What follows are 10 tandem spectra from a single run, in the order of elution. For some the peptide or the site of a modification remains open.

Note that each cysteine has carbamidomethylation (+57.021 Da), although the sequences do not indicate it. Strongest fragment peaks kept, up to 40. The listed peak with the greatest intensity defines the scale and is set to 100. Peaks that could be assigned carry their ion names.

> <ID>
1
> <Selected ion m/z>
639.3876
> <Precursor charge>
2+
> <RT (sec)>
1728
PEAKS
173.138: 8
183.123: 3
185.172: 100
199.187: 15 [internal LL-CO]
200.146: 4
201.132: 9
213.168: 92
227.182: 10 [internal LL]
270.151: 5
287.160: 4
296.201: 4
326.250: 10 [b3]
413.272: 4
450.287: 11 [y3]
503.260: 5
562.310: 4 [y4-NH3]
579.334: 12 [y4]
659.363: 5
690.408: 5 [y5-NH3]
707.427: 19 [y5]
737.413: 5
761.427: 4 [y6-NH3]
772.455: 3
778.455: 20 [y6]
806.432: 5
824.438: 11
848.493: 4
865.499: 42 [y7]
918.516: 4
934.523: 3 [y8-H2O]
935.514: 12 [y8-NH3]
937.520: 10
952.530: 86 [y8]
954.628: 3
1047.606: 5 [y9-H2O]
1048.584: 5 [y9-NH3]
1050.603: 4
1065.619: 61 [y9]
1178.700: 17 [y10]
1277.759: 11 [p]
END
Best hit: VLLSSAKERFK
Match confidence: high, 99%

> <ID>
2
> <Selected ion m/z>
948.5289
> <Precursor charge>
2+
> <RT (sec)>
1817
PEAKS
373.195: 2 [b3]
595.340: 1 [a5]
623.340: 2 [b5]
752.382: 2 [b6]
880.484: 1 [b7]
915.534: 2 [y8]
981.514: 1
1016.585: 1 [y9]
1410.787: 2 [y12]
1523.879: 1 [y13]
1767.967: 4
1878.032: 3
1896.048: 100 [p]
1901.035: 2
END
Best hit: LCVLHEKTPVSERVTK
Match confidence: fairly high, 90%

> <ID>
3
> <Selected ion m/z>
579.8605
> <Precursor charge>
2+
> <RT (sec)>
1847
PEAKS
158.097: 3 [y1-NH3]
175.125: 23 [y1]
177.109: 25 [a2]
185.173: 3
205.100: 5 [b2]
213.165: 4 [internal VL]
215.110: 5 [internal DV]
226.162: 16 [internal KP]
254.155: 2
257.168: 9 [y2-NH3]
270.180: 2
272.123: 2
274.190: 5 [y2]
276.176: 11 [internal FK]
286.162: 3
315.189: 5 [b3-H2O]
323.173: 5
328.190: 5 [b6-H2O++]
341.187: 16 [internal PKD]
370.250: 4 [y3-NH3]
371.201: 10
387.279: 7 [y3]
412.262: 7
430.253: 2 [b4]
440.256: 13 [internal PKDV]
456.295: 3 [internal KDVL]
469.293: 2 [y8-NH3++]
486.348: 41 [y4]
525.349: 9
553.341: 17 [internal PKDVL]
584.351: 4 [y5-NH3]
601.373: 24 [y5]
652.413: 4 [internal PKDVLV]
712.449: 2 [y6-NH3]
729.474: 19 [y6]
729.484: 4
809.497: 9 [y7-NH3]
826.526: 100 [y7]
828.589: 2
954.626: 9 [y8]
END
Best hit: GFKPKDVLVR
Match confidence: high, 99%

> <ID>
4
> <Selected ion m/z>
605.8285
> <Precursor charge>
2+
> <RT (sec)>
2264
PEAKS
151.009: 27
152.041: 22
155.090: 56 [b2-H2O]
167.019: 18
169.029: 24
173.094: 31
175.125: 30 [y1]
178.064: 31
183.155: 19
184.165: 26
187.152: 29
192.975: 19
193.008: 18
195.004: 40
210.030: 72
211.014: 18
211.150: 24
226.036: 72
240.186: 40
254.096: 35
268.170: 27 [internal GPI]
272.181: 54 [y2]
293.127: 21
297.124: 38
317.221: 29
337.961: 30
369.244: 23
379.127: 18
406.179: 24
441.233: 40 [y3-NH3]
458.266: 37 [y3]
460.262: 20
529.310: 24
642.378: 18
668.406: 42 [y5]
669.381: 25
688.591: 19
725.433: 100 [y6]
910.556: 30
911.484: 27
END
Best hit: ATQGQGPIWPR
Match confidence: fairly high, 95%

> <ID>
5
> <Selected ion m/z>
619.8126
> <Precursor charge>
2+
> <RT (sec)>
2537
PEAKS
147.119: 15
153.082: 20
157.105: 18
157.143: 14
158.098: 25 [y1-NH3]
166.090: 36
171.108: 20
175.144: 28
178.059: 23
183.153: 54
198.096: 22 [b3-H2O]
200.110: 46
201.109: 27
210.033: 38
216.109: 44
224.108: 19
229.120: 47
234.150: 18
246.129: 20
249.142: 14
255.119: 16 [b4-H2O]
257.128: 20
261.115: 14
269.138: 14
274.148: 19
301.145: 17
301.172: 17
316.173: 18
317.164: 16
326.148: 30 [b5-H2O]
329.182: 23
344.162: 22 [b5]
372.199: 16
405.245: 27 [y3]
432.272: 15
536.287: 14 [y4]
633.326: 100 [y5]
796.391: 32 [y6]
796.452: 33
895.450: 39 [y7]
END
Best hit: GSAGAVYPMVMR
Match confidence: fairly high, 90%

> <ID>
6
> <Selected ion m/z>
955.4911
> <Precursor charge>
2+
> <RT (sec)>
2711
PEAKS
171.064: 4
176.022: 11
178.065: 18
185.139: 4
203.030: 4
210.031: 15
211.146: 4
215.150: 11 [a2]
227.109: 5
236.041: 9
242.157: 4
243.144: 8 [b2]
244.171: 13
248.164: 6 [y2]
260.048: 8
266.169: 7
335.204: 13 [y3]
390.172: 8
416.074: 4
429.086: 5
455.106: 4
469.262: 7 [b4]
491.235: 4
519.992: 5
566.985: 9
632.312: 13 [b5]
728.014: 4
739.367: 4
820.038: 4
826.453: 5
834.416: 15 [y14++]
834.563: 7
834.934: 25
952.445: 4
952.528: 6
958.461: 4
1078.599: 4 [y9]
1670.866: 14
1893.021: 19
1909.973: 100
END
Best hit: ELPEYTVKICDNLSTK
Match confidence: fairly high, 90%

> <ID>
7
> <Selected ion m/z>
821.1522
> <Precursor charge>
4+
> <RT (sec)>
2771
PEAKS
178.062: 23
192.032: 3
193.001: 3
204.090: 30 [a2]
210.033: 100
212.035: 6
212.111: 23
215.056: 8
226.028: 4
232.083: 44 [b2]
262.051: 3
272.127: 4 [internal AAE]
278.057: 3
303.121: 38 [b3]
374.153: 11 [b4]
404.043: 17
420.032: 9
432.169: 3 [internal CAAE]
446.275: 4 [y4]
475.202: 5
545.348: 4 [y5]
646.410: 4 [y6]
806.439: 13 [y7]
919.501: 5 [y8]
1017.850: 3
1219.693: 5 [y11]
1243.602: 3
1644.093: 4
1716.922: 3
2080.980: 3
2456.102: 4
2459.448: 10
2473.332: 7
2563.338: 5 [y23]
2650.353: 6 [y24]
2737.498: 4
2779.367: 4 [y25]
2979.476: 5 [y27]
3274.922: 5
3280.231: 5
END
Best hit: ACAAEESGANCDKSLHTLFGDKLCTVASLR
Match confidence: fairly high, 90%

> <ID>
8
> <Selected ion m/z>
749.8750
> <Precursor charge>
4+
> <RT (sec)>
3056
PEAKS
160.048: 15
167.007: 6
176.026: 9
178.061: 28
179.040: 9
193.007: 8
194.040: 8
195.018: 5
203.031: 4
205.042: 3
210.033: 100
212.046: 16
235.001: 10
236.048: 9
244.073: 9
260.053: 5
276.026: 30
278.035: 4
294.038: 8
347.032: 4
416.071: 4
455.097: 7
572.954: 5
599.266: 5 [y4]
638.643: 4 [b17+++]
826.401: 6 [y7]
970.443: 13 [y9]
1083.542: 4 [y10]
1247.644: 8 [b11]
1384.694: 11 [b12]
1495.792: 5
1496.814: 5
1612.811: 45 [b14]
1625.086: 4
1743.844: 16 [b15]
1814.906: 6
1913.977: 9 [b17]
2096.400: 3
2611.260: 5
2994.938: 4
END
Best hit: RSSSNPDRISFHLDMVALGSGGLYTCR
Match confidence: fairly high, 90%

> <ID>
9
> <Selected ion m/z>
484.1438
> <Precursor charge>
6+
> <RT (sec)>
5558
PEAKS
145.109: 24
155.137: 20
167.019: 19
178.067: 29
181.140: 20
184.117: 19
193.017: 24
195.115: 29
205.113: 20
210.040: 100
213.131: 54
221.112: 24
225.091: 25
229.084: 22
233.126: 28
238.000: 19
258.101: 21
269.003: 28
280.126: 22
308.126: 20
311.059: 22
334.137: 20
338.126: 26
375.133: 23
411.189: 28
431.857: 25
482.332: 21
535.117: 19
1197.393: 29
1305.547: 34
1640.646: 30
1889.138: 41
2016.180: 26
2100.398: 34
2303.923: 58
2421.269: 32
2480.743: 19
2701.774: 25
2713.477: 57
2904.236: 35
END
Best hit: none found

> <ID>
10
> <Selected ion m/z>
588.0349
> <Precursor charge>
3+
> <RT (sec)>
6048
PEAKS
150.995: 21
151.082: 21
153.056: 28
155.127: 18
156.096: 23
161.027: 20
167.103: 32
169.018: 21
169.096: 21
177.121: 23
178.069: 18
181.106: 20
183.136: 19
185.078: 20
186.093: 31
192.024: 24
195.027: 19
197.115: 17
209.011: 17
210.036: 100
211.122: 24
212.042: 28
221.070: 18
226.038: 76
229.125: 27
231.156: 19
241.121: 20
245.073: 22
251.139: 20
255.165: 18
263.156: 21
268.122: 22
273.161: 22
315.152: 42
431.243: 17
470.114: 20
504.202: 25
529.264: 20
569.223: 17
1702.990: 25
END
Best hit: no confident match

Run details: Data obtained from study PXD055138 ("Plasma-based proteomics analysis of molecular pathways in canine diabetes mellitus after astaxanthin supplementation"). The sample is from Canis lupus familiaris. The sample: material: blood plasma (pooled within group); health: diabetes mellitus; time: day 0; method: nano-LC C18, positive mode, Q-TOF compact, label-free. Enzyme: trypsin.